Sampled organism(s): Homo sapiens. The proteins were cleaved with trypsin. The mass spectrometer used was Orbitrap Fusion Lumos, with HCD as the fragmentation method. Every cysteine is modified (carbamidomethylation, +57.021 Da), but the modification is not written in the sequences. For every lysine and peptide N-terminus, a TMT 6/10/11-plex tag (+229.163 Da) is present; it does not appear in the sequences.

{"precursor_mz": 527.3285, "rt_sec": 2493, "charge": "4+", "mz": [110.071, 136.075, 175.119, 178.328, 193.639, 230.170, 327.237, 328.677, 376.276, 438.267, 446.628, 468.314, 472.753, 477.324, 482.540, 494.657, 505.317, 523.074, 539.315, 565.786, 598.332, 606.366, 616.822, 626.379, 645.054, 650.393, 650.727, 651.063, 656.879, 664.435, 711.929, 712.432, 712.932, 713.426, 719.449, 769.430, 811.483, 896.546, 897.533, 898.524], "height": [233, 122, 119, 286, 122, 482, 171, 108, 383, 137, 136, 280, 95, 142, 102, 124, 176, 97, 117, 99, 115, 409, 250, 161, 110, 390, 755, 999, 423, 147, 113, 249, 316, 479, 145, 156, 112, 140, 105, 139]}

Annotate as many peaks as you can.
376.276: y1+ +K
505.317: y2+ +E
606.366: y3+ +T
769.430: y4+ +Y
656.879: y7++ +GKE
713.426: y8++ +L
811.483: y10++ +PV
193.639: b1++ +R
446.628: b8+++
468.314: b2-NH3+
664.435: b4-NH3+
523.074: p-NH3++++
136.075: imm Y
230.170: cleaved tag

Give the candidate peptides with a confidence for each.
- RVPVLGKEYTEK | firm

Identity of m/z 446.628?
Peak m/z 446.628 -> b8+++: the first 8 residues (RVPVLGKE), charge 3+.

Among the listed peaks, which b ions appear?
b1 and b8.